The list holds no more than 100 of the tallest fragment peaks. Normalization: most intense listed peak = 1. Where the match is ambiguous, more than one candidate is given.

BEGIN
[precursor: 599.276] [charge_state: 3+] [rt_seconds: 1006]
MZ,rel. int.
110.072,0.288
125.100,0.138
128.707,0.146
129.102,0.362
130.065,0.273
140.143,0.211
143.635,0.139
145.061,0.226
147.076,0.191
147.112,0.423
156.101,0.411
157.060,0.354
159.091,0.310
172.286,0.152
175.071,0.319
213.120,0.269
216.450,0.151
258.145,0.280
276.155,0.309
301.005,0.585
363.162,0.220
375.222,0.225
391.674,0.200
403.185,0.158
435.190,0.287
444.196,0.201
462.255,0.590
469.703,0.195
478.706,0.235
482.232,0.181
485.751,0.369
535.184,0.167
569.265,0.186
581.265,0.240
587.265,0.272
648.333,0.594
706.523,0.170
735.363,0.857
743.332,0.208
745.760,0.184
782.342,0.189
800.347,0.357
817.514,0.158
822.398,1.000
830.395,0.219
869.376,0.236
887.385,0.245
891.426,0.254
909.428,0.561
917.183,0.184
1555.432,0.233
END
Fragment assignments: 147.112 [y1+]; 276.155 [y2+]; 375.222 [y3+]; 462.255 [y4+]; 648.333 [y5+]; 735.363 [y6+]; 822.398 [y7+]; 909.428 [y8+]; 145.061 [b2+]; 482.232 [b4+]; 569.265 [b5+]; 743.332 [b7+]; 800.347 [b8+]; 887.385 [b9+]; 444.196 [b9++]; 129.102 [y1-H2O+]; 258.145 [y2-H2O+]; 403.185 [y7-NH3++]; 891.426 [y8-H2O+]; 363.162 [b7-H2O++]; 782.342 [b8-H2O+]; 391.674 [b8-H2O++]; 869.376 [b9-H2O+]; 435.190 [b9-H2O++]; 478.706 [b10-H2O++]; 147.076 [internal SS-CO]; 157.060 [internal SS-H2O]; 175.071 [internal SS]; 110.072 [H immonium]; 159.091 [W immonium]
Potential peptides:
- SGK[Lactyl]HSSSGSSSSWSVEK (confidence 90%)
Mods: lactylation on K3 | Formula: C73H114N22O31 | Monoisotopic mass: 1794.8020 Da | Matched intensity: 67% | Observed mass: 1794.806 Da

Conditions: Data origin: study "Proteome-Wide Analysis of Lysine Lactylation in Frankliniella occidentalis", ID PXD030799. Source organism: Frankliniella sp. BIOUG14947-G11. Experimental condition: material: whole insect; extract: anti-lactyllysine immunoaffinity enrichment. Digestion protease: trypsin. Fragment spectra were generated by HCD and measured on Q Exactive HF.